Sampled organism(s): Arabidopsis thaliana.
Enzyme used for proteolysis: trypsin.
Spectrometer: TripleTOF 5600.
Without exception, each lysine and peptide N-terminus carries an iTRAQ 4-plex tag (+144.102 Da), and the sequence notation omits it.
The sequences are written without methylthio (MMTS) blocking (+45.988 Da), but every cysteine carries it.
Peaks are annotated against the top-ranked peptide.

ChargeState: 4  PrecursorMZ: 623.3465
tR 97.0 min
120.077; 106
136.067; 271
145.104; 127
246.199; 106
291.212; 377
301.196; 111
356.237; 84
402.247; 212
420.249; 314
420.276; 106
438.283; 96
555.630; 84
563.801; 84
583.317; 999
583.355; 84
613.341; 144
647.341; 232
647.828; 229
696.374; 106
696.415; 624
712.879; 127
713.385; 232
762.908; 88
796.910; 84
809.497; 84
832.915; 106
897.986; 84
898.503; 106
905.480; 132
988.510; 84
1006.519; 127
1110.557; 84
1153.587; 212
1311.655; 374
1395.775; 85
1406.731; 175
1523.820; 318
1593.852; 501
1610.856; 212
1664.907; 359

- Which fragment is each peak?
  291.212 y1; 402.247 y2-H2O; 420.249 y2; 583.317 y3; 647.828 b9-NH3(2+); 696.415 y4; 712.879 b10(2+); 796.910 b12-H2O(2+); 809.497 y5; 832.915 b13-NH3(2+); 897.986 b14(2+); 905.480 b5; 988.510 b6-H2O; 1006.519 b6; 1153.587 b7; 1311.655 b9; 1406.731 b10-H2O; 1523.820 b11; 1610.856 b12

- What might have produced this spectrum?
  DM[+15.9949]KPETFASLVSAILYEK [99%]

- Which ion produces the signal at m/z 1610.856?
  The peak at m/z 1610.856 is b12: the first 12 residues (DMKPETFASLVS), charge 1+.

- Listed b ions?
  b5, b6, b7, b9, b10, b11, b12 and b14.

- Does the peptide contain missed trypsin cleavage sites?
  None present.

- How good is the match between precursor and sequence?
  Computed m/z 623.3436, giving +4.7 ppm error.